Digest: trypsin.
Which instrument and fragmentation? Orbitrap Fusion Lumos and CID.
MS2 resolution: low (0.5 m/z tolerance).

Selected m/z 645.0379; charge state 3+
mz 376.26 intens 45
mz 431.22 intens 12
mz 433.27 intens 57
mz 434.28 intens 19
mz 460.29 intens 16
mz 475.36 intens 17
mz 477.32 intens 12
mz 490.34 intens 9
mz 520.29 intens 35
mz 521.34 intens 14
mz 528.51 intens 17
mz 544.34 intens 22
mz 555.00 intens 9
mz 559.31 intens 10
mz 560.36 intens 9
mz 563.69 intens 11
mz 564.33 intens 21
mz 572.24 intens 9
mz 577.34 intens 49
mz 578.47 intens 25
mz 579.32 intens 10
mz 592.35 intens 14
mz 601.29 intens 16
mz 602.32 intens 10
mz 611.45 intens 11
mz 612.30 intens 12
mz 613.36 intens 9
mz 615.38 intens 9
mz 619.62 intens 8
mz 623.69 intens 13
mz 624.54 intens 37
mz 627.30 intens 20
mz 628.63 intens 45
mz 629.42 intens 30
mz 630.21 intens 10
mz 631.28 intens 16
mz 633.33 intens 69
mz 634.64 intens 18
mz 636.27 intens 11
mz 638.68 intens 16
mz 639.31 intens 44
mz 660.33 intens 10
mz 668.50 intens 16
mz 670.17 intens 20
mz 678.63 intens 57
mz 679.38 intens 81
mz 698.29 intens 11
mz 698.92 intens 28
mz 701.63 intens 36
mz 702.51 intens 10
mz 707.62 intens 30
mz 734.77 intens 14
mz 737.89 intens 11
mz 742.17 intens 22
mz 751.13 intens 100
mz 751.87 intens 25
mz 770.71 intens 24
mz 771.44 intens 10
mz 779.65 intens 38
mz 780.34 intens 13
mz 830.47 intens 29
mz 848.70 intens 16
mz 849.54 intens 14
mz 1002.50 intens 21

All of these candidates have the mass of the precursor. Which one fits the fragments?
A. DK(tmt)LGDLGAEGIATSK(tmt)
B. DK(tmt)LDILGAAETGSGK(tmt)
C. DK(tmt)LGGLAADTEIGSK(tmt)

B, which is DK(tmt)LDILGAAETGSGK(tmt).

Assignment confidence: strong
Other contenders: (tmt)-DNSIVIVVGETGSGK(tmt), very weak
Explained peaks under the best match:
ion	m/z
y1	376.26
y2	433.27
y3	520.29
y4	577.34
y8^2	475.36
b8^2	528.51
b10^2	628.63
b11^2	679.38
b12^2	707.62
b13^2	751.13
b14^2	779.65
y4-18	559.31
y5-18	660.33
precursor-18^3	639.31
y2 isotope	434.28
y3 isotope	521.34
y4 isotope	578.47